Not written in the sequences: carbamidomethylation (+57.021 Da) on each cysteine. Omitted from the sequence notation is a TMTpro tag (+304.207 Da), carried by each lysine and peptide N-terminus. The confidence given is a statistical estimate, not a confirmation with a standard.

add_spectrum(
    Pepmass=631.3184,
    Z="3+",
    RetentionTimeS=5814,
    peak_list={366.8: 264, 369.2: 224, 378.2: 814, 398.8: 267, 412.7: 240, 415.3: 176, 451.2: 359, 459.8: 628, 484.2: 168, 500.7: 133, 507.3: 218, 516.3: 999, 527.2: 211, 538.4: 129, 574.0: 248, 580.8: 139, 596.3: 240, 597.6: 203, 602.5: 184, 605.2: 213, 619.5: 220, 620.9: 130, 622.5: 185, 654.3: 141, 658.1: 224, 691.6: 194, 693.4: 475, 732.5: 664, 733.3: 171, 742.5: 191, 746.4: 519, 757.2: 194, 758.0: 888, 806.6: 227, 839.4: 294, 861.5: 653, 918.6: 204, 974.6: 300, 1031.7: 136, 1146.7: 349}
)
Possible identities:
#1 EQGLWLDPAAEPDF [confident]
PTMs: only the fixed ones
Mass error: +0.5 ppm
Share of listed intensity explained: 54%
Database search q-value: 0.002
Source protein: Aconitate hydratase (acnA, A0A5P2AM22)
Location: 337-350
Neutral mass: 1890.933 Da
Termini: one end was not made by the enzyme
Residues whose order the peaks leave open: E1-G3, D13-F14
Peak labels: y3 at 378.2, y4 at 507.3, y7 at 746.4, y8 at 861.5, y9 at 974.6, b3 at 619.5, b4 at 732.5, b5 at 918.6, b6 at 1031.7, b7 at 1146.7, b7²⁺ at 574.0, b8²⁺ at 622.5, b9²⁺ at 658.1, b10²⁺ at 693.4, b11²⁺ at 758.0, b12²⁺ at 806.6, b3-NH3 at 602.5, b4 isotope at 733.3

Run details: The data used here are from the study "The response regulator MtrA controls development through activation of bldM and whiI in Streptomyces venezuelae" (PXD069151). Biological source: Streptomyces venezuelae. Experimental condition: strain: NRRL B-65442; material: mycelium from agar colonies; time: 5 days; mixed channels: wild type and mtrA deletion, each on MYM agar and R2YE agar; genome: NZ_CP018074.1. Proteolytic enzyme: trypsin. Instrument = Orbitrap Eclipse; fragmentation = CID. Fragment tolerance: 0.5 m/z.